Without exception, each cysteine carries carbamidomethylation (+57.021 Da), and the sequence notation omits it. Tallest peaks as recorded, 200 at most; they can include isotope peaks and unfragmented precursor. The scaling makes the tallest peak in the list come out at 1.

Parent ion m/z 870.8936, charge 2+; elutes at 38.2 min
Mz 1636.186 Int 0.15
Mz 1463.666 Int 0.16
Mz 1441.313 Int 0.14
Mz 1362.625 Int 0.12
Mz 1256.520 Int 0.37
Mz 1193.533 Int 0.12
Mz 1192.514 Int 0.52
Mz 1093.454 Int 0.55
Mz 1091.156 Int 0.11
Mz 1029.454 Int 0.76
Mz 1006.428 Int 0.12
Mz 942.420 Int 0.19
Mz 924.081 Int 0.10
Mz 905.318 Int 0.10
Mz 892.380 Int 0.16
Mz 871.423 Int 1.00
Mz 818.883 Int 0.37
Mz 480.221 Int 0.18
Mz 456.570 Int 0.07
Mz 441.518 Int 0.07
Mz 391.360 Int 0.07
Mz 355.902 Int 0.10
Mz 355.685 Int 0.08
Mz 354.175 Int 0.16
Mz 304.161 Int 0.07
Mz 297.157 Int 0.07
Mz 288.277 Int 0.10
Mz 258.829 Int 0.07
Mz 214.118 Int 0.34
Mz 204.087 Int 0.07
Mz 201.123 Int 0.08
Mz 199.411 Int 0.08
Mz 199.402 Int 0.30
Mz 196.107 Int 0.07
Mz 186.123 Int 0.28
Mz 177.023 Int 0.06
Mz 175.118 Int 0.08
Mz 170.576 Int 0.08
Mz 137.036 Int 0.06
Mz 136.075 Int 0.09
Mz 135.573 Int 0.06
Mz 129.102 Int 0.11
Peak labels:
m/z 1029.454: y11-CH4SO
m/z 1093.454: y11
m/z 1192.514: y12-CH4SO
m/z 1256.520: y12
m/z 214.118: b2
m/z 186.123: a2
m/z 942.420: y10-CH4SO
m/z 480.221: y4
m/z 1463.666: y15-CH4SO
m/z 892.380: y8
m/z 354.175: b4-H2O
m/z 1362.625: y14-CH4SO
m/z 1006.428: y10
m/z 136.075: immonium Y
m/z 175.118: y1
m/z 196.107: b2-H2O
m/z 297.157: b3-H2O
Candidate: NVTGLYSGGGPEESM[Oxidation]AR
Estimated confidence: 90%
Mods: oxidation on M15
Monoisotopic mass: 1739.7785 Da
Backbone bonds with an ion: 7 of 16
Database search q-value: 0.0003
Protein: non-specific serine/threonine protein kinase (A0A3Q0KTY2)
Protein positions: 537-553
Observed mass: 1739.773 Da

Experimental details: The sample originates from Schistosoma mansoni. Protease: trypsin. The instrument in this experiment was Q Exactive HF.